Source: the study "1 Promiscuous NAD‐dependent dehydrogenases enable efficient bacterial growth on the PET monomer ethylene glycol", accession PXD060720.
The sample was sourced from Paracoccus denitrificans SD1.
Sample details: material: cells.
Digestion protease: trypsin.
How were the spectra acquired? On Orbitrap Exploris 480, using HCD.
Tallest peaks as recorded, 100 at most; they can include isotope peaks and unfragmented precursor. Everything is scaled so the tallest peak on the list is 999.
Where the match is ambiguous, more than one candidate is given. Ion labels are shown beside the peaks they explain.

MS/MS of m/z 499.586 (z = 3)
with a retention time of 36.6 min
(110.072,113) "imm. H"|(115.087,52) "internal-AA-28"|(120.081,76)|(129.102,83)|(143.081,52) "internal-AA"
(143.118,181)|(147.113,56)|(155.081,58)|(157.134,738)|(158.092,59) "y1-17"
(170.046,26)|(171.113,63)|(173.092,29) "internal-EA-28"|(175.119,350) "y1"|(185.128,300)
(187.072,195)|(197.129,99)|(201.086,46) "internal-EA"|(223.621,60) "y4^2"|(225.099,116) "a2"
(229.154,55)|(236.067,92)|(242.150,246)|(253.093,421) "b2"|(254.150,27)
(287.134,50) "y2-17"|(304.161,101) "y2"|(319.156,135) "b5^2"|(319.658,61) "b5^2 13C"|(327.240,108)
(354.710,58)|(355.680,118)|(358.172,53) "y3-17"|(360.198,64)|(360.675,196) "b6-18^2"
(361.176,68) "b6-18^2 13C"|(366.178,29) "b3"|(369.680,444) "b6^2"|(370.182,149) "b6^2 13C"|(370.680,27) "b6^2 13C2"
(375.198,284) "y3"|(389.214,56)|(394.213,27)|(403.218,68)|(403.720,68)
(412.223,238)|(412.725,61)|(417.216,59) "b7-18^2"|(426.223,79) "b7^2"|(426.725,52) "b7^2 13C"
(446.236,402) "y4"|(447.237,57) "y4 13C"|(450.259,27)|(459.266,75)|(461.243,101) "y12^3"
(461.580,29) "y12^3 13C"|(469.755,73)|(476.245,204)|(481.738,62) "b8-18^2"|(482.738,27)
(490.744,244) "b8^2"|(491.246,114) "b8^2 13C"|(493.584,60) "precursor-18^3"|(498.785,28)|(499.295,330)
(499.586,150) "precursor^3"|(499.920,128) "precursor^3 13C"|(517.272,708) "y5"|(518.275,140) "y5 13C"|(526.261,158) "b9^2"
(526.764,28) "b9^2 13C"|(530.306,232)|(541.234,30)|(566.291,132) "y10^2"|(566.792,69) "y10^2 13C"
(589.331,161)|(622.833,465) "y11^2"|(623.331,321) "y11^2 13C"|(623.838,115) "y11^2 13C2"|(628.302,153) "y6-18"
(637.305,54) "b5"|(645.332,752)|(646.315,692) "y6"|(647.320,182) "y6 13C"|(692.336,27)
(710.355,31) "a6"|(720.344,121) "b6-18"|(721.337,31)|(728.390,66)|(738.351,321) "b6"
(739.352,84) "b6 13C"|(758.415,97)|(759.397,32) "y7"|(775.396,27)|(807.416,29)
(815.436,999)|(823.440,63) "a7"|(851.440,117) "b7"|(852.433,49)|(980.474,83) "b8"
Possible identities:
1) DHIRDTIEAAAER (near certain)
Modifications: none | Chemical formula: C61H101N21O23 | Monoisotopic mass: 1495.7379 Da | Share of listed intensity explained: 57% | Cleavages seen: 11 of 12 | Neutral mass: 1495.736 Da | Order not shown by the fragments: R4-D5
Probable co-eluting peptide: ALGIDAVNAR, 2+, precursor 500.28. Ions: 185.128 = b2, 242.150 = b3, 360.198 = y3, 459.266 = y4, 530.306 = y5, 645.332 = y6, 758.415 = y7, 815.436 = y8